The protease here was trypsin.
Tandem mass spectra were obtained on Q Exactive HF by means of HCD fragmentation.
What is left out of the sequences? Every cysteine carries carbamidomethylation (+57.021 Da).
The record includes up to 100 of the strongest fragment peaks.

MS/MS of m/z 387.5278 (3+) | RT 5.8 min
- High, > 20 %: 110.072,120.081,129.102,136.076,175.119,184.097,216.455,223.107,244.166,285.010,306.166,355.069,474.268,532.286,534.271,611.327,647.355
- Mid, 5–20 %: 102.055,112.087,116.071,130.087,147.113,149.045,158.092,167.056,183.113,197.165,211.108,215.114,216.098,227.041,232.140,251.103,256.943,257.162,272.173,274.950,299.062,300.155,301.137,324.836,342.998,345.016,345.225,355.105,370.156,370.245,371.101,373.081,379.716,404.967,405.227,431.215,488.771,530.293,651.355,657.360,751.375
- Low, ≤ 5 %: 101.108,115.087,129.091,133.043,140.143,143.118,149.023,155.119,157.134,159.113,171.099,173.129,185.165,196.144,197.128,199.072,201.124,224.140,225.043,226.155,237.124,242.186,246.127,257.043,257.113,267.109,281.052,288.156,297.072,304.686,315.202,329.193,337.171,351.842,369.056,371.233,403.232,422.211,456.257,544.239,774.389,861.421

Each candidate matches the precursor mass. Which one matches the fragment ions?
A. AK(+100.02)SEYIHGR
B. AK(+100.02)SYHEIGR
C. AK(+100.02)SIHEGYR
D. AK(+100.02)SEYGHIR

Answer: B, AK(+100.02)SYHEIGR. Looking at matched b and y ions, we get 6 for A, 10 for B, 5 for C and 5 for D.

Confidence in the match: confident
Fragment assignments: {"175.119": "y1", "110.072": "Imm-H", "306.166": "y5++", "474.268": "y4", "611.327": "y5", "136.076": "Imm-Y", "345.225": "y3", "232.140": "y2", "431.215": "y7++", "102.055": "Imm-E", "158.092": "y1-NH3", "215.114": "y2-NH3", "112.087": "Imm-R-NH3", "300.155": "b2", "422.211": "y7-H2O++", "456.257": "y4-H2O", "861.421": "y7", "774.389": "y6"}